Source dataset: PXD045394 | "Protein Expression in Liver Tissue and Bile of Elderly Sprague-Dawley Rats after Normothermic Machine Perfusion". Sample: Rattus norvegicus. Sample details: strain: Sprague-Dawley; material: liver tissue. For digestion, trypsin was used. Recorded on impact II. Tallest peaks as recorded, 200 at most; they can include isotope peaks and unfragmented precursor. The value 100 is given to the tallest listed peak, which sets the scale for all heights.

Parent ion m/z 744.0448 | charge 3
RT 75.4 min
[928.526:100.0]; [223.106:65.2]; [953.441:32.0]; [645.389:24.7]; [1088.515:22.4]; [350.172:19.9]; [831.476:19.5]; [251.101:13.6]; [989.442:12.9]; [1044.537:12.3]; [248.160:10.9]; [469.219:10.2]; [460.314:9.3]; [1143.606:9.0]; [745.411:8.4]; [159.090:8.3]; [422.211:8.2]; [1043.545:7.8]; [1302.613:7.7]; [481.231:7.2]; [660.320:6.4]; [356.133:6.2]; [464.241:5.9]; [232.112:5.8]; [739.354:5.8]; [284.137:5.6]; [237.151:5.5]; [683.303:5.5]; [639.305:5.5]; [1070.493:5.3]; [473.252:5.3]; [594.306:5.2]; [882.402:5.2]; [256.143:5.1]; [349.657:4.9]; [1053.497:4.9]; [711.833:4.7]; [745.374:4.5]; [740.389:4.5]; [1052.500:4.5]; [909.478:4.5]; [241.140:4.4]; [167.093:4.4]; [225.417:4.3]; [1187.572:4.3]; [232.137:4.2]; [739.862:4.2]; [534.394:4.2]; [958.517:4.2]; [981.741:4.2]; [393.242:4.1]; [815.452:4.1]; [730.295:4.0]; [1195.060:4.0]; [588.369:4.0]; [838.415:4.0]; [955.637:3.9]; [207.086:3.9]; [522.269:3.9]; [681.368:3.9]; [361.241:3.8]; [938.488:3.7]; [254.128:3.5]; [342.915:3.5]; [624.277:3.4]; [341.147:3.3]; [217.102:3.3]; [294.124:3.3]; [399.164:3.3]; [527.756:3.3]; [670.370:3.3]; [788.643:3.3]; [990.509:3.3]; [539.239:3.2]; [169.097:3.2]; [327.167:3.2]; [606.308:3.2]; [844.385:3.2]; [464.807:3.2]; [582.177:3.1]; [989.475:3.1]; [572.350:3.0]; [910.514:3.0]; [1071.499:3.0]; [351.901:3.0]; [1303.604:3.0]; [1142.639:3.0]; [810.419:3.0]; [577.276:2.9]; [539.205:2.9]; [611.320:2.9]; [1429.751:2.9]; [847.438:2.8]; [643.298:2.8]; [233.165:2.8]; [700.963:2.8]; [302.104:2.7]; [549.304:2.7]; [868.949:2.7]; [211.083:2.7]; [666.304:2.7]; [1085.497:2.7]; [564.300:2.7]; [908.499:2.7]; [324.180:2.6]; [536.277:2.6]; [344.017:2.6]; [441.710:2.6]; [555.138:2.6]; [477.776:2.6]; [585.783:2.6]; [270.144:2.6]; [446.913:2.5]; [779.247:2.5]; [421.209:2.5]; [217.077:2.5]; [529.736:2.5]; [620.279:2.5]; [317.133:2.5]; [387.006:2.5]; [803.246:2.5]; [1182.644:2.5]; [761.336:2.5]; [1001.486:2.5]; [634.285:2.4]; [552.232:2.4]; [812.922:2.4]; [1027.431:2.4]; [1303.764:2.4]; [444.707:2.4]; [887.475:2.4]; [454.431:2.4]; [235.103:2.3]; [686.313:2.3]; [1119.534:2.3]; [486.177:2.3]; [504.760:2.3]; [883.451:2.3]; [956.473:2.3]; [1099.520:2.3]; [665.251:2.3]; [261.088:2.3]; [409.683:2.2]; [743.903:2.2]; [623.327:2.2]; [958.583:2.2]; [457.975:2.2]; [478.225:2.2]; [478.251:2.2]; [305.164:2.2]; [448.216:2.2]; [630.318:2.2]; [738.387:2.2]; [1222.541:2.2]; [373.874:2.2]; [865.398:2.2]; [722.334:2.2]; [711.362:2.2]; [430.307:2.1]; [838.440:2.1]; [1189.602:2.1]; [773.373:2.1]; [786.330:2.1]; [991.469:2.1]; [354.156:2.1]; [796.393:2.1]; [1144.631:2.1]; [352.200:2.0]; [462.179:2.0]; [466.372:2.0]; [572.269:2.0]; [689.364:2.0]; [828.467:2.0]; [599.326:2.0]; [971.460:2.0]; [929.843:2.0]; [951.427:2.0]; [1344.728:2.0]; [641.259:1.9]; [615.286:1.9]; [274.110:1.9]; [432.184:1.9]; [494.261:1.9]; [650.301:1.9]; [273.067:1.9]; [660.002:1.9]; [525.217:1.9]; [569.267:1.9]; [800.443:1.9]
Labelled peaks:
m/z 159.090: immonium W
m/z 223.106: a2
m/z 248.160: y2
m/z 251.101: b2
m/z 256.143: int(PW-CO)
m/z 284.137: int(PW)
m/z 350.172: b3
m/z 361.241: y3
m/z 399.164: int(DPW)
m/z 421.209: b4
m/z 444.707: b8++
m/z 460.314: y4
m/z 469.219: int(PWGQ)
m/z 522.269: y9++
m/z 588.369: y5
m/z 594.306: b11++
m/z 645.389: y6
m/z 681.368: int(PWGQVL)
m/z 831.476: y7
m/z 910.514: y8-H2O
m/z 928.526: y8
m/z 989.442: b9
m/z 990.509: y18++
m/z 1043.545: y9
m/z 1070.493: b10-H2O
m/z 1071.499: b10-H2O 13C
m/z 1088.515: b10
m/z 1142.639: y10
m/z 1187.572: b11
m/z 1302.613: b12
m/z 1429.751: y13
Hits: {"SYVAWGHSTVVDPWGQVLTK": "99%"}
PTMs: none | Monoisotopic mass: 2229.1219 Da | Bond coverage: 15 of 19 | Protein: Omega-amidase NIT2 (Nit2, Q497B0) | Residues: 215-234 | Organism: Rattus norvegicus | Neutral mass: 2229.113 Da | Order not fixed by the main ion series: S1-Y2, W5-H7, T19-K20